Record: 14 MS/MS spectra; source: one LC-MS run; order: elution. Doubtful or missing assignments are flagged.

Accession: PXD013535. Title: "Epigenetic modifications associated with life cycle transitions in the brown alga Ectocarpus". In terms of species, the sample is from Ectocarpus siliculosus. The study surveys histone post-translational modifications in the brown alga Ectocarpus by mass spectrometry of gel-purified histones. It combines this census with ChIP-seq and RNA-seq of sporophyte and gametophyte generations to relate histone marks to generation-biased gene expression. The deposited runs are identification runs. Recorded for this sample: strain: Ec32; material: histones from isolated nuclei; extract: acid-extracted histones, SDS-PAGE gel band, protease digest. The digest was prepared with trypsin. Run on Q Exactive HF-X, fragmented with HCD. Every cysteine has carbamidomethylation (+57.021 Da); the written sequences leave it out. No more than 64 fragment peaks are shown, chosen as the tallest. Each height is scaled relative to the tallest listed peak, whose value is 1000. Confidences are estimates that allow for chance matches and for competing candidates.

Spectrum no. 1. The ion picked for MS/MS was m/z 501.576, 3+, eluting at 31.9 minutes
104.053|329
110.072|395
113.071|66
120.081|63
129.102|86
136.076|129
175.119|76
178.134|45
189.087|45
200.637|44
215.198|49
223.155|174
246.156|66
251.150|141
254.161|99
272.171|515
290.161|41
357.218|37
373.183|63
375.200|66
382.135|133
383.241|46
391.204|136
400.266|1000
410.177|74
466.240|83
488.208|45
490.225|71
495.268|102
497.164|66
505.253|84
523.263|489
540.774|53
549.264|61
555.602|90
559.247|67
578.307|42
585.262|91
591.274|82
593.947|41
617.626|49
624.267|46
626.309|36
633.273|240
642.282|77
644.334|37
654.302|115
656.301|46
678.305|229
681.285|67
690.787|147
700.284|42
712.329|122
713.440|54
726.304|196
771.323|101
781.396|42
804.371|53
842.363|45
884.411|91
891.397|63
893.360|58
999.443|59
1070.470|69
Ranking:
#1 KQYEYISTDEAR: 0.90
Assignments: y6+ (678.305), Imm-Y (136.076), b5+ (712.329), y5+ (591.274), y1+ (175.119), y4+ (490.225), y2+ (246.156), y3+ (375.200), b2-H2O++ (120.081), b4+ (549.264)

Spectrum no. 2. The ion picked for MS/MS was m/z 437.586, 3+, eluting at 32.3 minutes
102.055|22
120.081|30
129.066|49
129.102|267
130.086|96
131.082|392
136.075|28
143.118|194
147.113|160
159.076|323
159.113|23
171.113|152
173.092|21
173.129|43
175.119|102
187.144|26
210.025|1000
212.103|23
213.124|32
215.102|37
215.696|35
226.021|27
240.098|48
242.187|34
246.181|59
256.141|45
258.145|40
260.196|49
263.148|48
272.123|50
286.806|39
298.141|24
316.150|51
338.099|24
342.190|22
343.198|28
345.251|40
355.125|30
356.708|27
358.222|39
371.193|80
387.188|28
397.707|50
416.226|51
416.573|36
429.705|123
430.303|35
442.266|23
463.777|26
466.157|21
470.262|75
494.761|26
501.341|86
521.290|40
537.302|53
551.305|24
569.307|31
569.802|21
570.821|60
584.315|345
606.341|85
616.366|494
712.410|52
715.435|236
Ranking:
#1 VAVDTLKPAPGSR: 0.99
Assignments: y6+ (584.315), a2+ (143.118), b2+ (171.113), y1+ (175.119), y12++ (606.341), y11++ (570.821), y7+ (712.410), y4+ (416.226), y10++ (521.290), a3+ (242.187), y7++ (356.708), y9++ (463.777)

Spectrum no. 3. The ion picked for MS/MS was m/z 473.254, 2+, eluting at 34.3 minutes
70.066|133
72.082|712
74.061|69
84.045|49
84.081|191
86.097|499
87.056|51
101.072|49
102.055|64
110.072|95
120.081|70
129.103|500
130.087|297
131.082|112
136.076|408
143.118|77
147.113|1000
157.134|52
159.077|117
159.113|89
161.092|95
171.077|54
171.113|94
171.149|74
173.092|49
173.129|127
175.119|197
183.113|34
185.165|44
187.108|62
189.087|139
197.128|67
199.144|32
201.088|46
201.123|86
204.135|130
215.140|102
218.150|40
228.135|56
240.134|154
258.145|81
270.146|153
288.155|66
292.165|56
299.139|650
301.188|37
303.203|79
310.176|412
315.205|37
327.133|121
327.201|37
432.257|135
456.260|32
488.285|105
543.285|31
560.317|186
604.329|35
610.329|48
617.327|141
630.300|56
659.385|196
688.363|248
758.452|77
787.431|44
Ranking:
#1 ASVAEAIER: 0.99
Assignments: Imm-V (72.082), Imm-L/I (86.097), y6+ (688.363), y1+ (175.119), b3-H2O+ (240.134), y5+ (617.327), b2+ (159.077), a2+ (131.082), y4+ (488.285), b3+ (258.145), Imm-E (102.055), Imm-E-H2O (84.045), y7+ (787.431)
Another precursor seems to contribute: TSVVQGLSR, charge 2, m/z 473.77; its peaks: b2+ (189.087), b3+ (288.155), y4+ (432.257), y5+ (560.317), y6+ (659.385), y7+ (758.452)

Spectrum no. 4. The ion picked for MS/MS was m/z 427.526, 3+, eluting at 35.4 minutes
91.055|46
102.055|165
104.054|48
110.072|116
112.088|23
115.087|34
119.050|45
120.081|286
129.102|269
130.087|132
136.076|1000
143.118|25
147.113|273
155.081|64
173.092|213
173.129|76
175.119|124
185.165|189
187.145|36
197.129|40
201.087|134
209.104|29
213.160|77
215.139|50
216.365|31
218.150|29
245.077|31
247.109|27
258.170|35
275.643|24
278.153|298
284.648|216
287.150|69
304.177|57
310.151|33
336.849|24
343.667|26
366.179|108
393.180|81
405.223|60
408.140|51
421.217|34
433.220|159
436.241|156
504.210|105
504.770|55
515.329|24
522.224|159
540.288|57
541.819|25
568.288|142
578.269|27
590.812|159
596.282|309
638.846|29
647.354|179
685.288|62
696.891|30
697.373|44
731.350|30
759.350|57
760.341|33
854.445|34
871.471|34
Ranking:
#1 FREYYEDMK: 0.99
Assignments: Imm-Y (136.076), b4+ (596.282), y2+ (278.153), Imm-F (120.081), y1+ (147.113), y1-H2O+ (129.102), Imm-E (102.055), b3+ (433.220), y4+ (522.224), a4+ (568.288), y1-NH3+ (130.087), y4-H2O+ (504.210), y3+ (393.180), b2-NH3+ (287.150), y5+ (685.288), a3+ (405.223), b5+ (759.350), b2+ (304.177), int YED (408.140), Imm-M (104.054), int ED (245.077), a5+ (731.350), b4-H2O+ (578.269), Imm-R-NH3 (112.088)

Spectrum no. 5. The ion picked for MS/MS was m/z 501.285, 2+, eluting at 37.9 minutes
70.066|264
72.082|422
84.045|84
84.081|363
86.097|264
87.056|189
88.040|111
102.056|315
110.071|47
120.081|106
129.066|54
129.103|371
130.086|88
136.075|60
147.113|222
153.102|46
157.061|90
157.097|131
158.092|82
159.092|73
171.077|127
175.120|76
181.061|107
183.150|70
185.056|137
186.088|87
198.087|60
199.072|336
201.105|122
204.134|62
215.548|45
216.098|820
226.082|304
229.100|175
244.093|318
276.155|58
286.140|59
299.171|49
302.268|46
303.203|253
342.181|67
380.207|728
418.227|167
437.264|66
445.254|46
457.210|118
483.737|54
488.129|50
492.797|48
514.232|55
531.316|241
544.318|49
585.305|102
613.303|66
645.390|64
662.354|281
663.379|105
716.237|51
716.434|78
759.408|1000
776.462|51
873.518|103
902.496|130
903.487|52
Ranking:
#1 VGEALNASIK: 0.99
Assignments: Imm-V (72.082), a2+ (129.103), Imm-K-NH3 (84.081), Imm-E (102.056), Imm-L/I (86.097), y1+ (147.113), Imm-N (87.056), b2+ (157.097), y9+ (902.496), y1-NH3+ (130.086), Imm-E-H2O (84.045), y7+ (716.434), y6+ (645.390), b3+ (286.140)

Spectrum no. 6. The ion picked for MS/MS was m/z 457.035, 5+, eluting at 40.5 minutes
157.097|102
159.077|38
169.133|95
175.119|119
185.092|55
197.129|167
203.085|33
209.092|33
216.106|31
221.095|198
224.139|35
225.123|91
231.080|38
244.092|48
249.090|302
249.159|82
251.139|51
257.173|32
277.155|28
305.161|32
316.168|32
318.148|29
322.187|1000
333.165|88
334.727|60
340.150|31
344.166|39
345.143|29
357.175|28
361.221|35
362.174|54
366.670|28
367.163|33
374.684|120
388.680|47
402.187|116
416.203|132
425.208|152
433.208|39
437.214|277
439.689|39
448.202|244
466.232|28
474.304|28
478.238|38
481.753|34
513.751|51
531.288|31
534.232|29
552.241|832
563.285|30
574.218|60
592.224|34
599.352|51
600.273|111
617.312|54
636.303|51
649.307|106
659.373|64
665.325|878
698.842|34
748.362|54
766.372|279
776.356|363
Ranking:
#1 LKEAVTGGEVGDVHM(ox)MHIVSR: 0.45
#2 LKEAVTGGEVGDVHMM(ox)HIVSR: 0.45
Too few site-determining ions to place the modification firmly.
Assignments under the best match: y1+ (175.119), y11++ (649.307), y11-CH4SO++ (617.312), y8++ (513.751), y11+++ (433.208), y3+ (361.221), y12++ (698.842), y8-CH4SO++ (481.753), y9-CH4SO++ (531.288), y9++ (563.285), y4+ (474.304), y12+++ (466.232)

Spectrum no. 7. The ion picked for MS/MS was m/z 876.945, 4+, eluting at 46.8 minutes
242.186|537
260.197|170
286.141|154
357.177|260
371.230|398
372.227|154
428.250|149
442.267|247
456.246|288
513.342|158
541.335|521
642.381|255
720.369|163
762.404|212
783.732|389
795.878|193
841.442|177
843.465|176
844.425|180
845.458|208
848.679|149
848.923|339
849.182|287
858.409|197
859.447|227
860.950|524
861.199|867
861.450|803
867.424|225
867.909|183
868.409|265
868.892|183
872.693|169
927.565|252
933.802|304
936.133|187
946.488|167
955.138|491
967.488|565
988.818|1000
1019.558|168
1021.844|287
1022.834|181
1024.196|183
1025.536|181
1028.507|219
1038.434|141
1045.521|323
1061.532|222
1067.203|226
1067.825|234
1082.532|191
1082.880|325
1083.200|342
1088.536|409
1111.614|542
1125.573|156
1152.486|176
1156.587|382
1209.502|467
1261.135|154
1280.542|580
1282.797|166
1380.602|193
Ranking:
#1 LKEAVTGGEVGDVHM(ox)M(ox)HIVSRDPSPPPVNYIK: 0.90
Assignments: y27+++ (988.818), prec-CH4SO++++ isotope (861.199), prec-CH4SO++++ 2nd isotope (861.450), y10+ (1111.614), b2+ (242.186), prec-CH4SO++++ (860.950), b5+ (541.335), y26+++ (955.138), y30+++ (1088.536), b3+ (371.230), y20+++ (783.732), b12+ (1156.587), y31++++ isotope (848.923), y29+++ (1045.521), y28+++ (1021.844), b6+ (642.381), b4+ (442.267), b30+++ (1082.532), y25+++ (936.133), y2+ (260.197), prec-NH3++++ (872.693), a5+ (513.342), y19++ (1125.573), y22++ (1261.135), int GEV (286.141), int KEAV (428.250), y31++++ (848.679)

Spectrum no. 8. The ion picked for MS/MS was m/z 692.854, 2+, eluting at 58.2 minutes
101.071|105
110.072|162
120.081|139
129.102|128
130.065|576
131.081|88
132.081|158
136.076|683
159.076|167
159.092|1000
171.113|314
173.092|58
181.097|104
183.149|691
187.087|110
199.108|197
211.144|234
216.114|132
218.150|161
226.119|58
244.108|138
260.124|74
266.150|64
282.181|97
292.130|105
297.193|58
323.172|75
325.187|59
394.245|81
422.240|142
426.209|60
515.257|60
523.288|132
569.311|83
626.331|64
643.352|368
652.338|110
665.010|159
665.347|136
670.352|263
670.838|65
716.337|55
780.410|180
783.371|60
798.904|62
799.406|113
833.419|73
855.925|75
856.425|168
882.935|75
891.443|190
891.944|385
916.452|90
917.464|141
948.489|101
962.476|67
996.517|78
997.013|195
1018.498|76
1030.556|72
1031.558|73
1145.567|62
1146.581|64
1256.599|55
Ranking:
#1 KGPWSLSFSYGR: 0.90
Assignments: Imm-W (159.092), Imm-Y (136.076), Imm-F (120.081), b6-NH3+ (652.338), y8+ (916.452), b3-NH3+ (266.150), y6+ (716.337), y11+ (1256.599)
Another precursor seems to contribute: TPPAGVFYQGWSATPIANGSLGHDIHHPRGDAK, charge 5, m/z 691.75; its peaks: b2+ (199.108), y2+ (218.150), b6+ (523.288), y6+ (643.352), b7+ (670.352), y7+ (780.410), b8+ (833.419), y8+ (917.464), b10+ (1018.498), y9+ (1030.556)

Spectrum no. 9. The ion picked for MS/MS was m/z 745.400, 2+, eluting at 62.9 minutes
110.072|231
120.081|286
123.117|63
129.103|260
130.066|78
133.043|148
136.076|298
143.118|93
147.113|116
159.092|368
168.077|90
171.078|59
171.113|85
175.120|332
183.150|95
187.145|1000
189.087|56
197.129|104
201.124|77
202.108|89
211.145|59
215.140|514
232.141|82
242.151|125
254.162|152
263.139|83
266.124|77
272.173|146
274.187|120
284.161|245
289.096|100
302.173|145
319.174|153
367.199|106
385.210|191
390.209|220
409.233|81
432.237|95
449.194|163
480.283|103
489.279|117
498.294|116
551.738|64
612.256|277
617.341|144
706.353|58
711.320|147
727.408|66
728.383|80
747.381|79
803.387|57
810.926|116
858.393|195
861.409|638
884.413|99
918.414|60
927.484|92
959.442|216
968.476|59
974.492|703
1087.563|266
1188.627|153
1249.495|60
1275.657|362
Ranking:
#1 TLSTLLDEQVASGR: 0.99
Assignments: a2+ (187.145), y9+ (974.492), y8+ (861.409), b2+ (215.140), y12+ (1275.657), y1+ (175.120), b3-H2O+ (284.161), y4+ (390.209), b4-H2O+ (385.210), y3+ (319.174), y11+ (1188.627), b3+ (302.173), y6+ (617.341), y5+ (489.279), b5-H2O+ (498.294), b2-H2O+ (197.129), int VA-CO (143.118), int VA (171.113), y2+ (232.141), int LS (201.124), int ST-H2O (171.078), int ST (189.087)

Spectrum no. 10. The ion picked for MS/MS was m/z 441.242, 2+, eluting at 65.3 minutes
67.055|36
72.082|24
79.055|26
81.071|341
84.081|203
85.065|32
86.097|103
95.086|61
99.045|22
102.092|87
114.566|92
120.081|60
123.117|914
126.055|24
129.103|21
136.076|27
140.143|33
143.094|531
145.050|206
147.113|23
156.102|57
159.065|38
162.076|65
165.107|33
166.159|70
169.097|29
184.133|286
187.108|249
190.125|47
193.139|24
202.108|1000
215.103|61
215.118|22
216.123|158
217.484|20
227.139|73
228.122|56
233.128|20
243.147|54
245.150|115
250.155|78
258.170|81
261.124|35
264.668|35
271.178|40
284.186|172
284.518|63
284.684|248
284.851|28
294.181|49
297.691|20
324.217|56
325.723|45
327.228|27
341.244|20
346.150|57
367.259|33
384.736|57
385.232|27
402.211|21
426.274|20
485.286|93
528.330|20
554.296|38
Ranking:
#1 DVLPYFK: 0.90
Assignments: a2+ (187.108), Imm-K-NH3 (84.081), Imm-L/I (86.097), b2+ (215.103), Imm-F (120.081), y2+ (294.181), y4+ (554.296), Imm-Y (136.076), Imm-V (72.082), y1+ (147.113), y1-H2O+ (129.103)

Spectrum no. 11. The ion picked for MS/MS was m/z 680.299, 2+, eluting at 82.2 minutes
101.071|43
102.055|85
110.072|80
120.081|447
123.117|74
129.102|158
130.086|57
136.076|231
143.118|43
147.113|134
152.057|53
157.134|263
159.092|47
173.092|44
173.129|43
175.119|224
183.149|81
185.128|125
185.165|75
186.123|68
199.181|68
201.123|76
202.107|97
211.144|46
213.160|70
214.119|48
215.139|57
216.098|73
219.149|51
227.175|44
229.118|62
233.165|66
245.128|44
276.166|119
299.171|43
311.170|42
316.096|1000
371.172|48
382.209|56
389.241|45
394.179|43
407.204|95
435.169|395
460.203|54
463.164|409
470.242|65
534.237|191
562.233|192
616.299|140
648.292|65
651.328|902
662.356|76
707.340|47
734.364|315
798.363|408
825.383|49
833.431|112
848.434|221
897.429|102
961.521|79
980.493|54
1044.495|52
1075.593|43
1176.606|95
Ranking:
#1 (pyro)-QGM(ox)FVM(ox)PFMTR: 0.99
Assignments: b3+ (316.096), y5+ (651.328), Imm-F (120.081), b4+ (463.164), y6+ (798.363), a4+ (435.169), y6-CH4SO+ (734.364), y1+ (175.119), b5+ (562.233), a5+ (534.237), y2+ (276.166), y7-CH4SO+ (833.431), y7+ (897.429), y3+ (407.204), y8+ (1044.495), int PF (245.128), int M(ox)FV (394.179), Imm-Q (101.071)
Another precursor seems to contribute: AINTLWCILEK, charge 2, m/z 680.87; its peaks: y1+ (147.113), b2+ (185.128), b3+ (299.171), y3+ (389.241), y5+ (662.356), y6+ (848.434), y7+ (961.521), y9+ (1176.606)

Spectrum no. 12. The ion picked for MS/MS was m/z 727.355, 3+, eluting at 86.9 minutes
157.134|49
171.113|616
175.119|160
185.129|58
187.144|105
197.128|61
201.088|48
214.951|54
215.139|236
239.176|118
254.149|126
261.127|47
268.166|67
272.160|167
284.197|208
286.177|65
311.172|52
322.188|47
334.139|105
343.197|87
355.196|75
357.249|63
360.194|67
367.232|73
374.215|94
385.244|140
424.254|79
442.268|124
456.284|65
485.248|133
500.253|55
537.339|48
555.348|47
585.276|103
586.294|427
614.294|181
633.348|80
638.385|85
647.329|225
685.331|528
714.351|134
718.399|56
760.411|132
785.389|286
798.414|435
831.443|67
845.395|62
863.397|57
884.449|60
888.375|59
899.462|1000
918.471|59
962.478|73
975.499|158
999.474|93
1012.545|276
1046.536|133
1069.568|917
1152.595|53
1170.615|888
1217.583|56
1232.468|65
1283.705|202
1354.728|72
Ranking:
#1 EIAEAGADMFVAGSAIFNNPR: 0.90
#2 M(ox)LVGMVDTVFADVAQPDQAR with an M+1 precursor: 0.05
The evidence is split between these peptides.
Assignments under the best match: a2+ (215.139), y5+ (647.329), y1+ (175.119), y9+ (975.499), y10+ (1046.536), y6+ (760.411), y7+ (831.443), a3+ (286.177), y8+ (918.471), b9+ (888.375), y4+ (500.253)
Another precursor seems to contribute: VALTGLTIAEYFR, charge 2, m/z 727.41; its peaks: b2+ (171.113), b3+ (284.197), y2+ (322.188), b4+ (385.244), b5+ (442.268), y3+ (485.248), b6+ (555.348), y4+ (614.294), y5+ (685.331), y6+ (798.414), y7+ (899.462), y8+ (1012.545), y9+ (1069.568), y10+ (1170.615), y11+ (1283.705), y12+ (1354.728)

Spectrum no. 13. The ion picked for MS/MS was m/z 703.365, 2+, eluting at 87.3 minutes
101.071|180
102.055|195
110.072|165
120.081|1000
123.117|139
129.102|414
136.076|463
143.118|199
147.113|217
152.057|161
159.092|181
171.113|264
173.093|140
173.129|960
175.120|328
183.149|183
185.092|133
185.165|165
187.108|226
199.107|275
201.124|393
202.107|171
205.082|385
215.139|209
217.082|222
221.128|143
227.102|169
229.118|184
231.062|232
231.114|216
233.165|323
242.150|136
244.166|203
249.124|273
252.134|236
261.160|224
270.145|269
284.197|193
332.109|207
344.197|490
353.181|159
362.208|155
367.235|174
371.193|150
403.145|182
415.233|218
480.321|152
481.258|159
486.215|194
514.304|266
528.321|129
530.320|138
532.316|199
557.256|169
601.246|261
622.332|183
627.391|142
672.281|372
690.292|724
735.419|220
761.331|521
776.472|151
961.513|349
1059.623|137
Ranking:
#1 FTIVALAPTATDDA: 0.90
Assignments: Imm-F (120.081), y7+ (690.292), y8+ (761.331), b3-H2O+ (344.197), y2+ (205.082), y7-H2O+ (672.281), b2+ (249.124), int APT (270.145), b5-H2O+ (514.304), int PTATDD (601.246), int APT-H2O (252.134), b2-H2O+ (231.114), int TDD (332.109), b5+ (532.316), int IVA (284.197), y4-H2O+ (403.145), b3+ (362.208), int PTAT (371.193), a2+ (221.128), b6-H2O+ (627.391)

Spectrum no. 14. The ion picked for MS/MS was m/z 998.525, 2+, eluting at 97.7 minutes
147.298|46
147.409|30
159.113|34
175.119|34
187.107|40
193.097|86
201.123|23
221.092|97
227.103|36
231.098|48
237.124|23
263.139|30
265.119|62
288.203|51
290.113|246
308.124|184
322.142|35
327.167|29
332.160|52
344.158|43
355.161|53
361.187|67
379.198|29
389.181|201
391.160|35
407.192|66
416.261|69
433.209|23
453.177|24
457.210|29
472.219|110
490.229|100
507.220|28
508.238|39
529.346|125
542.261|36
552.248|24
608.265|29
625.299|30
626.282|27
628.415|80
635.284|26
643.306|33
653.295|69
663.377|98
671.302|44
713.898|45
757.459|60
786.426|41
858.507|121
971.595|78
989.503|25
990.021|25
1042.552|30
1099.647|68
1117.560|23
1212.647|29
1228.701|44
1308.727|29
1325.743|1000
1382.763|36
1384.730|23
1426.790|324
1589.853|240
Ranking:
#1 GYSVYTPEQLTEVLQRL: 0.99
Assignments: y11+ (1325.743), y12+ (1426.790), b3-H2O+ (290.113), y13+ (1589.853), b4-H2O+ (389.181), b3+ (308.124), y4+ (529.346), y7+ (858.507), y11++ (663.377), b2+ (221.092), a2+ (193.097), y5+ (628.415), y8+ (971.595), y3+ (416.261), b6-H2O+ (653.295), y9+ (1099.647), b4+ (407.192), int YT (265.119), y6+ (757.459), int PEQ (355.161), y2+ (288.203), int TE (231.098), y12++ (713.898), b6+ (671.302), y13-H2O++ (786.426), int SV (187.107), int PE (227.103), int SV-CO (159.113), a6+ (643.306), int VY (263.139), a4+ (379.198), y11-NH3+ (1308.727), b5-H2O+ (552.248), int YT-CO (237.124)